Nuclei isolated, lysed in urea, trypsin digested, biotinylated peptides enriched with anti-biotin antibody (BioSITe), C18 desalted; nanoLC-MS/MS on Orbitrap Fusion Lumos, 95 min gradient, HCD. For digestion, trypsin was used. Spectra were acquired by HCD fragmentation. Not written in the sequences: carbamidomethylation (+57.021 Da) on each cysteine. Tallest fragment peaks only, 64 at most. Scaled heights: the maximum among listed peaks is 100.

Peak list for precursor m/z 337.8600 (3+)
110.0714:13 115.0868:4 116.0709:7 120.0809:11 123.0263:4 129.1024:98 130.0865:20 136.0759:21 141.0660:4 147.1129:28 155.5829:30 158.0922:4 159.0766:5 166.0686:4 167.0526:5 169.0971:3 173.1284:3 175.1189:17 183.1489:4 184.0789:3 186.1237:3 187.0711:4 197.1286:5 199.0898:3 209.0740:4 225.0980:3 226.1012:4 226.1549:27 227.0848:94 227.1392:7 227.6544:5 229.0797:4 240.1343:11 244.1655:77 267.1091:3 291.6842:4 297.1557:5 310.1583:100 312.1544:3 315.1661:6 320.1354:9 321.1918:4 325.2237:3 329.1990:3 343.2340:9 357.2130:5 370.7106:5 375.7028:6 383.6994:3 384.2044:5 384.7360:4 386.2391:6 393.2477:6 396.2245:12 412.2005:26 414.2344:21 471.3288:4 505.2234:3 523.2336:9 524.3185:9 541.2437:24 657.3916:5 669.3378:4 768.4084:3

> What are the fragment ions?
147.1129 y1, 244.1655 y2, 343.2340 y3, 471.3288 y4, 657.3916 y6, 329.1990 y6++, 412.2005 b2, 541.2437 b3, 669.3378 b4, 768.4084 b5, 129.1024 y1-H2O, 130.0865 y1-NH3, 226.1549 y2-H2O, 227.1392 y2-NH3, 325.2237 y3-H2O, 227.6544 y4-NH3++, 291.6842 y5-H2O++, 523.2336 b3-H2O, 375.7028 b5-H2O++, 384.2044 a2, 297.1557 int(GEK-H2O), 315.1661 int(GEK), 357.2130 int(EKV), 414.2344 int(GEKV)

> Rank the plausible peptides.
1) K[Biotin]GEKVPK, probability 90%

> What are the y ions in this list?
y1, y2, y3, y4 and y6.

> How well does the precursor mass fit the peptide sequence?
The error is -0.1 ppm, given a calculated m/z of 337.8600.